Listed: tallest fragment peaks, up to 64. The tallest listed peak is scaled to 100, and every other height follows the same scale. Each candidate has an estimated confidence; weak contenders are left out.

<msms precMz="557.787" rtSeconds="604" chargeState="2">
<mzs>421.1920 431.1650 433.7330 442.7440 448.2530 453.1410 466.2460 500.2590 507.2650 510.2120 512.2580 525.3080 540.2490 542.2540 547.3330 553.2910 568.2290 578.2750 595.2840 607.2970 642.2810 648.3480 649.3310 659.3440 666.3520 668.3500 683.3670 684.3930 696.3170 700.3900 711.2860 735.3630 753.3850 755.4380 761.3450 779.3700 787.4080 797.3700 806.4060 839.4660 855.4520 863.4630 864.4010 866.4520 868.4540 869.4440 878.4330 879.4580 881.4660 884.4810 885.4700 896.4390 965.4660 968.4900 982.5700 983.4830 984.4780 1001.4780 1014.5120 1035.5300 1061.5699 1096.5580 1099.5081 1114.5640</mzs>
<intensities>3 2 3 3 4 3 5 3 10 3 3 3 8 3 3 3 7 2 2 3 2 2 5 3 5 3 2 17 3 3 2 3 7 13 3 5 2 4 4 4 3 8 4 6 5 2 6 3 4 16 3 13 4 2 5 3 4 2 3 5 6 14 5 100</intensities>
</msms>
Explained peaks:
431.1650	b4+
433.7330	y8-H2O++
442.7440	y8++
507.2650	y9++
547.3330	y5+
568.2290	b5+
684.3930	y6+
696.3170	b6+
755.4380	y7+
779.3700	b7-H2O+
797.3700	b7+
866.4520	y8-H2O+
868.4540	a8+
869.4440	a8+ M+1
878.4330	b8-H2O+
884.4810	y8+
885.4700	y8+ M+1
896.4390	b8+
965.4660	b9-H2O+
983.4830	b9+
984.4780	b9+ M+1
1114.5640	precursor+
Hits: {"TEEAHKTVSL": "99%"}
PTMs: none; Formula: C47H79N13O18; Calculated mass: 1113.5666 Da; Share of listed intensity explained: 59%; Protein's organism: Homo sapiens; Neutral mass: 1113.559 Da; Residues whose order the peaks leave open: none

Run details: The origin of the sample is Homo sapiens. Sample details: material: pleural effusion cells; clinical group: epithelioid malignant pleural mesothelioma; extract: HLA class I peptides (W6/32 immunoprecipitation). These peptides were analyzed without prior protease digestion. Spectra were acquired on Bruker Daltonics timsTOF series.